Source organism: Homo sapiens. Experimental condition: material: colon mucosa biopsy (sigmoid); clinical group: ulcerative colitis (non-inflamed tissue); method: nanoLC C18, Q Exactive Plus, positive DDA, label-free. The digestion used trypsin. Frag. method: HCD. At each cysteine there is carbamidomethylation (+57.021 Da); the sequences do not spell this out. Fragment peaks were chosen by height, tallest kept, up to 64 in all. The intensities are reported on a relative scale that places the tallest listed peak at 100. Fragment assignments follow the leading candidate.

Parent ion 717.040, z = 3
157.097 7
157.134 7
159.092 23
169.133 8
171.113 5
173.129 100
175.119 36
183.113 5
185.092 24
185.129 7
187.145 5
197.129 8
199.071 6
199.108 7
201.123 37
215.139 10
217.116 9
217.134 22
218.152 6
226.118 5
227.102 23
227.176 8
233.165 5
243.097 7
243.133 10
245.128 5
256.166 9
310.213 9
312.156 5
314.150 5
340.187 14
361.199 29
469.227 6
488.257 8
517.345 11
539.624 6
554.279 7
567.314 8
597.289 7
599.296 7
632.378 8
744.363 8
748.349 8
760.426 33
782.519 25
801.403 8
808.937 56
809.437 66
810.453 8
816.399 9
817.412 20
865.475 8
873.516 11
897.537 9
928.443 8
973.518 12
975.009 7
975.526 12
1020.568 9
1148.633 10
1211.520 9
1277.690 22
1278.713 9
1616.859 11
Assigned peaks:
| m/z | ion |
|---|---|
| 173.129 | a2 |
| 175.119 | y1 |
| 183.113 | b2-H2O |
| 201.123 | b2 |
| 340.187 | int PEL |
| 469.227 | int PELE |
| 517.345 | y4 |
| 597.289 | int PELEQ |
| 632.378 | y5 |
| 760.426 | y6 |
| 808.937 | y13²⁺ |
| 809.437 | y13²⁺ isotope |
| 873.516 | y7 |
| 1020.568 | y8 |
| 1148.633 | y9 |
| 1277.690 | y10 |
| 1616.859 | y13 |
Peptide call: SISPFPELEQFLQDTIKR picked at isotope +1
Est. probability: 0.90
Runners-up: -
PTMs: none; Elemental formula: C98H154N24O30; Theoretical neutral mass: 2147.1263 Da; Matched intensity: 48%; Protein: FAD synthase (FLAD1, Q8NFF5); Measured neutral mass: 2148.098 Da (M+1 peak); Residues whose order the peaks leave open: S1-I2, S3-F5, P6-L8, T15-K17